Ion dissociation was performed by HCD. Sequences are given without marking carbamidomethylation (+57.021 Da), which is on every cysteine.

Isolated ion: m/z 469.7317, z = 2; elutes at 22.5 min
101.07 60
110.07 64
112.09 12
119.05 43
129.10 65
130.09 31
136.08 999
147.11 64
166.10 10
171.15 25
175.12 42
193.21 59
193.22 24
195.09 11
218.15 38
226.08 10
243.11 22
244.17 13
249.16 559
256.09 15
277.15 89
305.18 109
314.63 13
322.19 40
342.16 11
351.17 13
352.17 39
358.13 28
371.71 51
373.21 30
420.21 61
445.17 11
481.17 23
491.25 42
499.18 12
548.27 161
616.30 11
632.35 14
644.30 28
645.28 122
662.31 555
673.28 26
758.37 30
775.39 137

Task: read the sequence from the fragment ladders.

A neutral mass of 937.449 Da follows from the precursor at m/z 469.7317 with charge 2+.

y series, C-terminal residue first, counted from water plus a proton (19.018):
y1 147.11: +128.09 = K
y2 218.15: +71.04 = A
y3 305.18: +87.03 = S
y4 420.21: +115.03 = D
y5 491.25: +71.04 = A
y6 548.27: +57.02 = G
y7 662.31: +114.04 = N
y8 775.39: +113.08 = L/I
Intact peptide (MH+) less the final y ion: 163.07 = Y

The spectrum matches YLNGADSAK, whose calculated mass is 937.451 Da. These steps cannot tell L from I.

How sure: confident
Peak annotations: y1 = 147.11, y2 = 218.15, y3 = 305.18, y4 = 420.21, y5 = 491.25, y6 = 548.27, y7 = 662.31, y8 = 775.39, b2 = 277.15, y1-18 = 129.10, y1-17 = 130.09, y7-18 = 644.30, y7-17 = 645.28, y8-17 = 758.37, a2 = 249.16, internal NGA = 243.11, internal NGAD = 358.13, Imm-Y = 136.08